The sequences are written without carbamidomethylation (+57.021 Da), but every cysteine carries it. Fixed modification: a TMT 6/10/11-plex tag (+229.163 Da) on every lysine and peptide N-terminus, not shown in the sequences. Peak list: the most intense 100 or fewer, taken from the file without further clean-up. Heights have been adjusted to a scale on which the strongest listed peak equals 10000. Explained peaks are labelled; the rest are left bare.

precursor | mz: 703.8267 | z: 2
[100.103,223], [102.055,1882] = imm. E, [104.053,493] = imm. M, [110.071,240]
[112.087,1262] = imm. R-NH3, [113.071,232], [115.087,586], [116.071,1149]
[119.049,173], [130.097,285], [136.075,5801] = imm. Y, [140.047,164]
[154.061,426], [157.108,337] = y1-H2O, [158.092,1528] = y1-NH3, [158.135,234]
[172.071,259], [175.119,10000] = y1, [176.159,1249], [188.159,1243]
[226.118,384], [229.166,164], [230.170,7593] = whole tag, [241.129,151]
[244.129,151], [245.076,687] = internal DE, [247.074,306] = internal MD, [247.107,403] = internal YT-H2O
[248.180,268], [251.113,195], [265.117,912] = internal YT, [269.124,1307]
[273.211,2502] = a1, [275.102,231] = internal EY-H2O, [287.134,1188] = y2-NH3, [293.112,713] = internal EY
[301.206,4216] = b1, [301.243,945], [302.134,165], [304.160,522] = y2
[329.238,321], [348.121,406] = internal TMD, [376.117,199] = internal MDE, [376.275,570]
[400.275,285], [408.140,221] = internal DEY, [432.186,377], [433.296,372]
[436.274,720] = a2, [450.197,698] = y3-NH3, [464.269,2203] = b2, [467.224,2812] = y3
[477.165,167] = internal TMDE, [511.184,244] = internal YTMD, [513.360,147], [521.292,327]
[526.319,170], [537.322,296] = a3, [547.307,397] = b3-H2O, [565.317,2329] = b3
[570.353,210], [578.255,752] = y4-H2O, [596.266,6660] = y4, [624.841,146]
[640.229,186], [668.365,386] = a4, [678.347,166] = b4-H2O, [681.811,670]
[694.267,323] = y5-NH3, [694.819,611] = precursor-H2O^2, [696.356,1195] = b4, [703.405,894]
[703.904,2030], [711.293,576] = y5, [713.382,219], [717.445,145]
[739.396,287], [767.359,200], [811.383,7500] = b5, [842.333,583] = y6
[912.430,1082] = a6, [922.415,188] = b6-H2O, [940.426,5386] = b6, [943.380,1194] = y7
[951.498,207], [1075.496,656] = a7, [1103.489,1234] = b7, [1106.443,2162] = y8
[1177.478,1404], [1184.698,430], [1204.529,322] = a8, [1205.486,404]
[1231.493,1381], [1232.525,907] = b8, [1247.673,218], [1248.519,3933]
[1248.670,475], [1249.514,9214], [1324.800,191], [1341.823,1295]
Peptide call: AYTMDEYER - 0.99
Modified residues: only the fixed ones
Formula: C58[13C]4H92N13[15N]O21S
Calculated mass: 1405.6387 Da
Share of listed intensity explained: 69%
Observed mass: 1405.639 Da

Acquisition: The biological source of the sample is Nematostella vectensis. Recorded for this sample: material: decellularized mesoglea (extracellular matrix). Protease: trypsin. The data come from Q Exactive.